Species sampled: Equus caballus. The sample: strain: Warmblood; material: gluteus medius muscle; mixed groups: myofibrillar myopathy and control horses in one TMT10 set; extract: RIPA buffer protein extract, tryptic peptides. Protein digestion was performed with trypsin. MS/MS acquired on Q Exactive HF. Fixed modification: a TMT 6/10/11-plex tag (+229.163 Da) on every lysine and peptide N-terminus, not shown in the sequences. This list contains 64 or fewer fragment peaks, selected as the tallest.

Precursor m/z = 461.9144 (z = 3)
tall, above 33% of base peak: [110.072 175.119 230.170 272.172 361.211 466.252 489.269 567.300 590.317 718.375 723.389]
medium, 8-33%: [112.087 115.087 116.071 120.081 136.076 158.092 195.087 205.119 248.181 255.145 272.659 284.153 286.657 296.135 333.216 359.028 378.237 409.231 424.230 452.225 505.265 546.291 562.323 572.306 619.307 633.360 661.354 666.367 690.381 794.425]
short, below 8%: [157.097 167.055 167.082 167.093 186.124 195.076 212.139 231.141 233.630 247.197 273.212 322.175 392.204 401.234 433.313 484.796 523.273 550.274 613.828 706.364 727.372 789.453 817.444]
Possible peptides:
- MQTAGVTGHPR | 0.99
Monoisotopic mass: 1382.7292 Da; Source protein: Mitochondrial coenzyme A transporter SLC25A42 (SLC25A42, A0A9L0TMW0); Residues: 321-331; Taxon: Equus caballus; Precursor neutral mass: 1382.721 Da; Order not fixed by the main ion series: none
Assigned peaks:
110.072  imm(H)
112.087  imm(R-NH3)
157.097  internal GV
158.092  y1-NH3
167.093  internal GH-CO
175.119  y1
195.087  internal GH
205.119  y3 2+
230.170  intact tag
233.630  y4 2+
255.145  y2-NH3
272.172  y2
284.153  y5 2+
296.135  internal TGH
333.216  a1
361.211  b1
392.204  y3-NH3
409.231  y3
466.252  y4
489.269  b2
550.274  y5-NH3
562.323  a3
567.300  y5
572.306  b3-H2O
590.317  b3
633.360  a4
661.354  b4
666.367  y6
690.381  a5
706.364  y7-NH3
718.375  b5
723.389  y7
789.453  a6
794.425  y8
817.444  b6